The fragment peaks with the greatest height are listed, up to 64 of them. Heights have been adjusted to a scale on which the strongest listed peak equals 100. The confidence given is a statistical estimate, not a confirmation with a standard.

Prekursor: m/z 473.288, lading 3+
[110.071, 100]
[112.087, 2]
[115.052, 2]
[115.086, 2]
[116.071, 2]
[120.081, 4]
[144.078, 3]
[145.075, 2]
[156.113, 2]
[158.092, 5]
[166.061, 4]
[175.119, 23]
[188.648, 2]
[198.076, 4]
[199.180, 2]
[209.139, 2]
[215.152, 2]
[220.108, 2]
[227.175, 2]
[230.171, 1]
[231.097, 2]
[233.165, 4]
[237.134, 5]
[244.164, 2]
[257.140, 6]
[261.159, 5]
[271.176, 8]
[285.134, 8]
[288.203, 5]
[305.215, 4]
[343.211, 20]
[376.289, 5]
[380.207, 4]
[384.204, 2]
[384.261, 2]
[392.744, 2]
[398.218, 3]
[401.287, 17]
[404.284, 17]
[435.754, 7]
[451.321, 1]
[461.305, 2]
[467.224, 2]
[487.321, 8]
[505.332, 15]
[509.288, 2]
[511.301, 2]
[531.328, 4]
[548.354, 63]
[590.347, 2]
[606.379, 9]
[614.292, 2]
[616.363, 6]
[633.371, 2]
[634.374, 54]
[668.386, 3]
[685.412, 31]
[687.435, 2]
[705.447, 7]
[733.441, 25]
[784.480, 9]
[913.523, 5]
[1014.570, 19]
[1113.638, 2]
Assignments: 175.119 is y1+; 288.203 is y2+; 401.287 is y3+; 548.354 is y4+; 685.412 is y5+; 343.211 is y5++; 784.480 is y6+; 392.744 is y6++; 913.523 is y7+; 1014.570 is y8+; 404.284 is b1+; 505.332 is b2+; 634.374 is b3+; 733.441 is b4+; 435.754 is b5++; 509.288 is b6++; 158.092 is y1-NH3+; 271.176 is y2-NH3+; 384.261 is y3-NH3+; 531.328 is y4-NH3+; 668.386 is y5-NH3+; 487.321 is b2-H2O+; 616.363 is b3-H2O+; 376.289 is a1+; 606.379 is a3+; 705.447 is a4+; 199.180 is internal LL-CO; 209.139 is internal VH-CO; 227.175 is internal LL; 231.097 is internal TE; 233.165 is internal FL-CO; 237.134 is internal VH; 257.140 is internal HF-CO; 261.159 is internal FL; 285.134 is internal HF; 384.204 is internal VHF; 398.218 is internal HFL; 467.224 is internal TEVH; 511.301 is internal HFLL; 110.071 is imm H; 112.087 is imm R-NH3; 120.081 is imm F; 305.215 is tag ion
Likeliest peptide: (+304.21)-VTEVHFLLR (99%)
PTMs: a TMTpro tag on the N-terminus; Chemical formula: C60[13C]7H109N15[15N]2O16; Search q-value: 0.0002; Measured neutral mass: 1416.842 Da

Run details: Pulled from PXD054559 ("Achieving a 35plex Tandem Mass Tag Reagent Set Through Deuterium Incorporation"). Sample organism: Homo sapiens. Recorded for this sample: material: cells. The enzyme used for digestion was trypsin. Acquired with HCD fragmentation.